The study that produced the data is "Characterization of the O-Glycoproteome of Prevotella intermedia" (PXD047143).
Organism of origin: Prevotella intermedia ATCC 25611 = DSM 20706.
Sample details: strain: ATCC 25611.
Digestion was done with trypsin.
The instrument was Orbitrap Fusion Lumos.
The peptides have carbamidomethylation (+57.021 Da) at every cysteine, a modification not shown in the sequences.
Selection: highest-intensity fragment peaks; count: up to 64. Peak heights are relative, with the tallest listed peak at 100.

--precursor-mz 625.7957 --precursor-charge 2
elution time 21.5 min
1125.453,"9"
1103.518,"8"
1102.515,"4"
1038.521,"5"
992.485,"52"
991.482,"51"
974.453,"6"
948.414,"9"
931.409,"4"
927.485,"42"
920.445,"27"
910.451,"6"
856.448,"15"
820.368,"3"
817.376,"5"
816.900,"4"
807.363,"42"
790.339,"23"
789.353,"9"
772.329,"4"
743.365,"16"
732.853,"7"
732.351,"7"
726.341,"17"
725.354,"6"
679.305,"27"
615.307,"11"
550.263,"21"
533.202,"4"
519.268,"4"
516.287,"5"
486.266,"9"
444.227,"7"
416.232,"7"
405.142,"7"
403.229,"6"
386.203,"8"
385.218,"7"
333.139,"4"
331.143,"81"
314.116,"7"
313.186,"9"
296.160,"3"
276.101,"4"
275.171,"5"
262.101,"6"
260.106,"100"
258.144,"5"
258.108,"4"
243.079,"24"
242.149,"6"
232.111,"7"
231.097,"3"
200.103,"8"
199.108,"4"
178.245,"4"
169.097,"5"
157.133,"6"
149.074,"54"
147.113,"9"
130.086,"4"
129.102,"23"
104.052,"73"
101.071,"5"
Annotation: 147.11 is y1 | 275.17 is y2 | 403.23 is y3 | 550.26 is y4 | 679.31 is y5 | 807.36 is y6 | 920.45 is y7 | 991.48 is y8 | 260.11 is b2 | 331.14 is b3 | 444.23 is b4 | 129.10 is y1-H2O | 130.09 is y1-NH3 | 258.14 is y2-NH3 | 385.22 is y3-H2O | 386.20 is y3-NH3 | 486.27 is y4-CH4SO | 615.31 is y5-CH4SO | 743.37 is y6-CH4SO | 789.35 is y6-H2O | 790.34 is y6-NH3 | 856.45 is y7-CH4SO | 927.49 is y8-CH4SO | 974.45 is y8-NH3 | 1102.52 is y9-NH3 | 243.08 is b2-NH3 | 314.12 is b3-NH3 | 232.11 is a2 | 416.23 is a4 | 200.10 is internal QA | 242.15 is internal IQ | 258.11 is internal QE | 276.10 is internal M(ox)Q | 313.19 is internal QAI | 405.14 is internal QEM(ox) | 533.20 is internal QEM(ox)Q | 101.07 is Imm-Q | 104.05 is Imm-M | 992.49 is y8 M+1
Proposed peptides:
* MQAIQEM(ox)QQK, very high
PTMs: oxidation on M7; Formula: C50H87N15O18S2; Calculated monoisotopic mass: 1249.5795 Da; Cleavages seen: 8 of 9; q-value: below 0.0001; Source protein: Membrane protein insertase YidC (yidC, A0A2D3L8E2)